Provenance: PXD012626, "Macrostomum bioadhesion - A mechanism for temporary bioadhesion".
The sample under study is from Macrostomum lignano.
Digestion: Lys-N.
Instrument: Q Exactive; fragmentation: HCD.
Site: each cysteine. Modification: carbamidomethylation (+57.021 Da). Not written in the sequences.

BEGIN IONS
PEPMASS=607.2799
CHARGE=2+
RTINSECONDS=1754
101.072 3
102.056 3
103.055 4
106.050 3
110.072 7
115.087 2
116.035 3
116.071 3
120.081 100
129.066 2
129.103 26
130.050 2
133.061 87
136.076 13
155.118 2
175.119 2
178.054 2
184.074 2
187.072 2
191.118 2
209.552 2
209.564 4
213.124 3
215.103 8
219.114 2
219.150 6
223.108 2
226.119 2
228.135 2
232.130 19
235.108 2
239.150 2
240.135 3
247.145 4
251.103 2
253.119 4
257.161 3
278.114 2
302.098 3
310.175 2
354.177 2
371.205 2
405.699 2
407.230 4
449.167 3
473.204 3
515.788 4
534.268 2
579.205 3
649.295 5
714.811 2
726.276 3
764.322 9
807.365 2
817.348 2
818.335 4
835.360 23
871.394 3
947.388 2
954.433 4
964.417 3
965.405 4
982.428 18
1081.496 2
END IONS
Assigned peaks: y1 (133.061), y2 (232.130), b2 (257.161), b3 (371.205), b4 (534.268), b5 (649.295), b6 (764.322), b7 (835.360), b8 (982.428), b9 (1081.496), y1-17 (116.035), y2-17 (215.103), b2-18 (239.150), b2-17 (240.135), b3-17 (354.177), b7-18 (817.348), b7-17 (818.335), b8-18 (964.417), b8-17 (965.405), a7 (807.365), a8 (954.433), internal DA (187.072), internal AF-28 (191.118), internal AF (219.114), internal FV-28 (219.150), internal FV (247.145), internal NY (278.114), internal DDA (302.098), internal DDAF (449.167), imm. Q (101.072), imm. F (120.081), imm. Y (136.076)
Leading candidate: KQNYDDAFVN
ID confidence: 99%
Mods: none; Elemental formula: C53H76N14O19; Monoisotopic mass: 1212.5411 Da; Mass error: +3.4 ppm; Share of listed intensity explained: 76%; Taxon: Macrostomum lignano; Observed mass: 1212.545 Da